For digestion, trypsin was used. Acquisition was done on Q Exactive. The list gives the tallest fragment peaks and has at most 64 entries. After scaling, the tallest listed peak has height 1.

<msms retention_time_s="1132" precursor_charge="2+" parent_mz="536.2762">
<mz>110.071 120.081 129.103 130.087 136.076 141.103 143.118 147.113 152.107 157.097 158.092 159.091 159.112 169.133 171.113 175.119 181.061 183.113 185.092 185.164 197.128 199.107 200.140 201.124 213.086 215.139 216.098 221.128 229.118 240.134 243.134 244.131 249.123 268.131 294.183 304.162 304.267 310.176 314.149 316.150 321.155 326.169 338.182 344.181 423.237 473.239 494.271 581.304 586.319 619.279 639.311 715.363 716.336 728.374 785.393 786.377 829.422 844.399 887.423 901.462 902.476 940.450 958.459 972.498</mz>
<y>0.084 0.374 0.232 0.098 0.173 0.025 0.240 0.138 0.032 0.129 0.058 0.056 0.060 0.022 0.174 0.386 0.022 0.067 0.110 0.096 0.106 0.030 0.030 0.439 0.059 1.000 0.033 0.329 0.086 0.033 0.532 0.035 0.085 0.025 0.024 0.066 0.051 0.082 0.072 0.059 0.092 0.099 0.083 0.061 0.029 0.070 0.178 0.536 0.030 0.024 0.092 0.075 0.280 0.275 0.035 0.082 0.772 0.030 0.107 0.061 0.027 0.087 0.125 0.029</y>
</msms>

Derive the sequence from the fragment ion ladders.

Neutral mass 1070.538 Da (precursor m/z 536.2762, 2+).

y-ion ladder, read starting at the C-terminus, from H2O plus a proton (19.018):
y1 175.119: +156.101 = R
y2 338.182: +163.063 = Y
y(n) 494.271: +156.089 = a gap that fits R, or G + V (order open)
y(n) 581.304: +87.033 = S
y(n) 728.374: +147.070 = F
y(n) 829.422: +101.048 = T
y(n) 958.459: +129.037 = E
What is left from the last y ion to MH+: 113.09 = L/I

From the N-terminus, the b series, with one proton (1.007) as its origin:
b2 243.134: +242.127 = a gap that fits E + L/I, or K + N (order open)
b3 344.181: +101.047 = T

What the steps support is LETFS{156.089}YR; they leave the rest open. Any L could be I.

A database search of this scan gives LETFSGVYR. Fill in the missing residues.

- GV: calculated 156.090, observed 156.089
Total: 1070.540 Da calculated, 1070.538 Da from the precursor.

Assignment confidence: confident, 99%
Labelled peaks:
ion	m/z
imm. F	120.081
int. GV-CO	129.103
imm. Y	136.076
int. GV	157.097
y1-NH3	158.092
y1	175.119
a2	215.139
int. TF-CO	221.128
b2	243.134
int. SGV	244.131
int. TF	249.123
y2-NH3	321.155
b3-H2O	326.169
y2	338.182
b3	344.181
b4-H2O	473.239
y4	494.271
y5	581.304
y6	728.374
y7	829.422
y8-H2O	940.450
y8	958.459